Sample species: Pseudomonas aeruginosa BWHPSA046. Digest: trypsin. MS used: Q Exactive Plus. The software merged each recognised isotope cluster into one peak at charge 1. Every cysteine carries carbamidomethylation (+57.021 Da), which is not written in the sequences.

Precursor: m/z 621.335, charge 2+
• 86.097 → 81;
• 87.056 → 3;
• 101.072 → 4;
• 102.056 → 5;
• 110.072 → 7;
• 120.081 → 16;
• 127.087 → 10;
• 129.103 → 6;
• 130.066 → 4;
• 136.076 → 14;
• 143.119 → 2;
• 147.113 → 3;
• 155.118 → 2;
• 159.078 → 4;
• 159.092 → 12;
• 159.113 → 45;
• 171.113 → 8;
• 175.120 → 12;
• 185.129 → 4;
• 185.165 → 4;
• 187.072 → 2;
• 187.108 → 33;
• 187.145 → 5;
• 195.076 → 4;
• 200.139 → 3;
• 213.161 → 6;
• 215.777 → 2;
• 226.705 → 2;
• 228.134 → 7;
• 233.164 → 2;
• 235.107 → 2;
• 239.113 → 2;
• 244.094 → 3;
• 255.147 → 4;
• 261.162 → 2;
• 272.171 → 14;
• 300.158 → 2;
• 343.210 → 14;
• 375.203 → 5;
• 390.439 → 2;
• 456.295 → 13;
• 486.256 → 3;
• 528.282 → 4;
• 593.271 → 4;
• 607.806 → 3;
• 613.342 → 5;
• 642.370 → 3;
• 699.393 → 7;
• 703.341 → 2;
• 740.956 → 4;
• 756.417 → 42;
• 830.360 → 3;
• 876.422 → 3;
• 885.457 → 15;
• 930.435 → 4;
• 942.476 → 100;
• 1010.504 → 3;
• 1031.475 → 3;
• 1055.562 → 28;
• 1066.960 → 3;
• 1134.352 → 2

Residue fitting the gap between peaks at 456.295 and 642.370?
The separation is 186.075, consistent with tryptophan (W) at residue mass 186.079.

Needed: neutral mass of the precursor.
1240.655 Da, calculated as (m/z − 1.00728) × 2.

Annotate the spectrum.
y1 (175.120), y2 (272.171), y3 (343.210), y4 (456.295), y5 (642.370), y6 (699.393), y7 (756.417), y8 (885.457), y9 (942.476), y10 (1055.562), y10²⁺ (528.282), b2 (187.108), b5 (486.256), y2-NH3 (255.147), a2 (159.113), internal-IG-CO (143.119), internal-GE-CO (159.078), internal-IG (171.113), internal-LA (185.129), internal-VI-CO (185.165), internal-GE (187.072), internal-VI (213.161), internal-GEG (244.094), immonium L/I (86.097), immonium E (102.056), immonium W (159.092)

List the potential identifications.
SVIGEGGWLAPR (firm, 99%)